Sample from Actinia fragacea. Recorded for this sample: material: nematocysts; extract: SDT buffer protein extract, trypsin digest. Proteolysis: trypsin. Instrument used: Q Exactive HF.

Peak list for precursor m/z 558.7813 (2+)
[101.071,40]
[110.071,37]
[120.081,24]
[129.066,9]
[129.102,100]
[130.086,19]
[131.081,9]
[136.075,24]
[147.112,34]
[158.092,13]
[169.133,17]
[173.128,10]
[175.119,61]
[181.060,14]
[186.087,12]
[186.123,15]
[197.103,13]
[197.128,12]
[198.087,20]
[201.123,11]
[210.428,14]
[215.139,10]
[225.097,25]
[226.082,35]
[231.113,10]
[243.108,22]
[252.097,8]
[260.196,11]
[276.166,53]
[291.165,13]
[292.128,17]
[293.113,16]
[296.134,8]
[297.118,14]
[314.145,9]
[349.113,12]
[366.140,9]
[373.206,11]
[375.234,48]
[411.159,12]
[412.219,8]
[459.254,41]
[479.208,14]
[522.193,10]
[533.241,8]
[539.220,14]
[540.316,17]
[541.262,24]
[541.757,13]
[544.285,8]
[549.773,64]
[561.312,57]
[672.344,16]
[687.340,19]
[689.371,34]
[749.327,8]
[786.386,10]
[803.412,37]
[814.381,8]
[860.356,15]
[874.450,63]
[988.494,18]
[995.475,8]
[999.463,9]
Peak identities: y(1) = 175.119; y(2) = 276.166; y(3) = 375.234; y(4) = 561.312; y(5) = 689.371; y(6) = 803.412; y(7) = 874.450; y(8) = 988.494; b(2) = 243.108; b(3) = 314.145; y(1)-NH3 = 158.092; y(4)-NH3 = 544.285; y(5)-NH3 = 672.344; y(6)-NH3 = 786.386; b(2)-H2O = 225.097; b(2)-NH3 = 226.082; b(3)-H2O = 296.134; b(3)-NH3 = 297.118; b(4)-NH3 = 411.159; b(5)-NH3 = 539.220; a(1) = 101.071; precursor-H2O++ = 549.773; int(VT-CO) = 173.128; int(NA) = 186.087; int(VT) = 201.123
Possible peptides:
* QNANQWVTR: 0.99
Mods: none | Theoretical neutral mass: 1115.5472 Da